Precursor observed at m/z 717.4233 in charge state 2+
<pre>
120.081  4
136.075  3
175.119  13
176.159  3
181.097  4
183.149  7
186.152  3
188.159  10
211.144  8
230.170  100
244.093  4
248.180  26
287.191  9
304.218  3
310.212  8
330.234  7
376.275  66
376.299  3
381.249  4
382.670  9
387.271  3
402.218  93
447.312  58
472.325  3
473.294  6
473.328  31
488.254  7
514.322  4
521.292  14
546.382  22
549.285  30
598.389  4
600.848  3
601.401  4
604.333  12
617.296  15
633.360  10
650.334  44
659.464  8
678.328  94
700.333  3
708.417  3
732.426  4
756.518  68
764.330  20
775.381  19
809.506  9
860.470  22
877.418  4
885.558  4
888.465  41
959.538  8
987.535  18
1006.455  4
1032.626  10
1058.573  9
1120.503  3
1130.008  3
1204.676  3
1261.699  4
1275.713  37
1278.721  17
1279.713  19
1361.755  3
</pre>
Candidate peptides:
1. [+229.1629]-GDFEPLVAK[+229.1629] (confidence 0.99)
Chemical formula: C61[13C]8H110N12[15N]2O18 | Theoretical neutral mass: 1432.8332 Da | Error: -0.8 ppm | Explained intensity: 71% | Backbone bonds with an ion: 8 of 8 | Protein: Torsin-1A-interacting protein 1 (TOR1AIP1, Q5JTV8) | Measured neutral mass: 1432.832 Da | Residues the ladder does not order: none
Matched peaks: imm F at 120.081 | int. PL-CO at 183.149 | int. PL at 211.144 | tag ion at 230.170 | b1 at 287.191 | int. PLV at 310.212 | y4²⁺ at 330.234 | y1 at 376.275 | int. PLVA at 381.249 | b2 at 402.218 | y2 at 447.312 | a3 at 521.292 | y3 at 546.382 | b3 at 549.285 | a4 at 650.334 | y4 at 659.464 | b4 at 678.328 | precursor-H2O²⁺ at 708.417 | y5 at 756.518 | b5 at 775.381 | a6 at 860.470 | y6 at 885.558 | b6 at 888.465 | a7 at 959.538 | b7 at 987.535 | y7 at 1032.626 | b8 at 1058.573

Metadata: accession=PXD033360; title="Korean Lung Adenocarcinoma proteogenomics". The sample was prepared from Homo sapiens. The sample: material: lung tissue; clinical group: never-smoker lung adenocarcinoma without EGFR or ALK alteration; extract: tryptic peptides, high-pH reversed-phase fraction, global proteome; fraction: 18. Proteolysis was carried out with trypsin. Peptides were fragmented with HCD and the spectra were recorded on Q Exactive.